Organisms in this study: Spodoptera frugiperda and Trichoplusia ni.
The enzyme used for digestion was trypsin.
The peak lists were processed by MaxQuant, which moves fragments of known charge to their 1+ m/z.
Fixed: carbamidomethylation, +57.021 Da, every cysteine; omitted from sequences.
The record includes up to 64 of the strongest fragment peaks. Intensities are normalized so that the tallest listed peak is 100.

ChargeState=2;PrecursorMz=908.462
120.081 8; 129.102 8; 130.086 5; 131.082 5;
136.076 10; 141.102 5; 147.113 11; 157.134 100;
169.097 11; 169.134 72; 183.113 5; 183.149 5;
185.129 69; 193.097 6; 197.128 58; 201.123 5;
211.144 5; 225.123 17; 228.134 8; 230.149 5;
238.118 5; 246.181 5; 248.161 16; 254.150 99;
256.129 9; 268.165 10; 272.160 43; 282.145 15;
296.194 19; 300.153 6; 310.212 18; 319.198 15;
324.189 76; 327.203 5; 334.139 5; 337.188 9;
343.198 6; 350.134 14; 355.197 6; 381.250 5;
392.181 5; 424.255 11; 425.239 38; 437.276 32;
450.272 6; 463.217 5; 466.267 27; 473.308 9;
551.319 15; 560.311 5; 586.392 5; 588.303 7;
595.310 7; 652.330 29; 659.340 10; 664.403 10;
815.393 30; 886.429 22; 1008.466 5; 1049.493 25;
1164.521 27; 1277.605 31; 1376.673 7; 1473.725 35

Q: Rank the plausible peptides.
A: {"AISAPVLDYAYGEFATK": "99%"}

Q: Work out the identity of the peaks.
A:
* 147.113 = y1 +K
* 248.161 = y2 +T
* 319.198 = y3 +A
* 466.267 = y4 +F
* 595.310 = y5 +E
* 652.330 = y6 +G
* 815.393 = y7 +Y
* 886.429 = y8 +A
* 1049.493 = y9 +Y
* 1164.521 = y10 +D
* 1277.605 = y11 +L
* 1376.673 = y12 +V
* 1473.725 = y13 +P
* 185.129 = b2 +AI
* 272.160 = b3 +S
* 343.198 = b4 +A
* 129.102 = y1-H2O
* 130.086 = y1-NH3
* 230.149 = y2-H2O
* 254.150 = b3-H2O
* 157.134 = a2
* 141.102 = AP-CO internal
* 169.097 = AP internal
* 169.134 = PV-CO internal
* 183.113 = IS-H2O internal
* 197.128 = PV internal
* 201.123 = IS internal
* 238.118 = SAP-H2O internal
* 256.129 = SAP internal
* 268.165 = APV internal
* 310.212 = PVL internal
* 334.139 = GEF internal
* 350.134 = DYA internal
* 355.197 = SAPV internal
* 381.250 = APVL internal
* 392.181 = LDY internal
* 425.239 = PVLD internal
* 463.217 = LDYA internal
* 588.303 = PVLDY internal
* 659.340 = PVLDYA internal
* 120.081 = Imm-F
* 136.076 = Imm-Y

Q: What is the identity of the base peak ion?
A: mz=157.134; ion=a2; description=the first 2 residues (AI), charge 1+, minus CO

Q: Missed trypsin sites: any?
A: None present.